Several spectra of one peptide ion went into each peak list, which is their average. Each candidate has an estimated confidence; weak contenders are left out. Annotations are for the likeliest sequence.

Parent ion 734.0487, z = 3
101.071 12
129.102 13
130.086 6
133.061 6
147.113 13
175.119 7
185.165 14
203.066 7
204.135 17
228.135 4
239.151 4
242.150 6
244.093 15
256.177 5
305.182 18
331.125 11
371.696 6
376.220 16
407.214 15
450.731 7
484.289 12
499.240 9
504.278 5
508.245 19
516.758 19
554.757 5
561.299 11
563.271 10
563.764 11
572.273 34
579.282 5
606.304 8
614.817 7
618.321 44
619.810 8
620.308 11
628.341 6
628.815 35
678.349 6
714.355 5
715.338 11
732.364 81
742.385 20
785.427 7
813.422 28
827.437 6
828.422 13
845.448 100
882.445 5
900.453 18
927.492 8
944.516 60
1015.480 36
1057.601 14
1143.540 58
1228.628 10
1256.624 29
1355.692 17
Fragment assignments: 147.113 y1, 204.135 y2, 305.182 y3, 376.220 y4, 504.278 y5, 561.299 y6, 618.321 y7, 732.364 y8, 845.448 y9, 944.516 y10, 1057.601 y11, 256.177 b2, 484.289 b4, 628.341 b6, 742.385 b7, 371.696 b7(2+), 813.422 b8, 407.214 b8(2+), 900.453 b9, 450.731 b9(2+), 1015.480 b10, 508.245 b10(2+), 1143.540 b11, 572.273 b11(2+), 1256.624 b12, 628.815 b12(2+), 1355.692 b13, 678.349 b13(2+), 129.102 y1-H2O, 130.086 y1-NH3, 714.355 y8-H2O, 715.338 y8-NH3, 827.437 y9-H2O, 828.422 y9-NH3, 927.492 y10-NH3, 239.151 b2-NH3, 882.445 b9-H2O, 499.240 b10-H2O(2+), 563.271 b11-H2O(2+), 563.764 b11-NH3(2+), 619.810 b12-H2O(2+), 620.308 b12-NH3(2+), 785.427 a8, 1228.628 a12, 203.066 SD internal, 228.135 IN internal, 242.150 QL internal, 244.093 DQ internal, 331.125 SDQ internal, 101.071 Q immonium
Top hit: VRLDGSNASDQLVINGGQATGK, probability 0.99
Chemical formula: C90H154N30O34 | Theoretical neutral mass: 2199.1244 Da

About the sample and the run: Sample: Escherichia coli. Acquired with HCD fragmentation.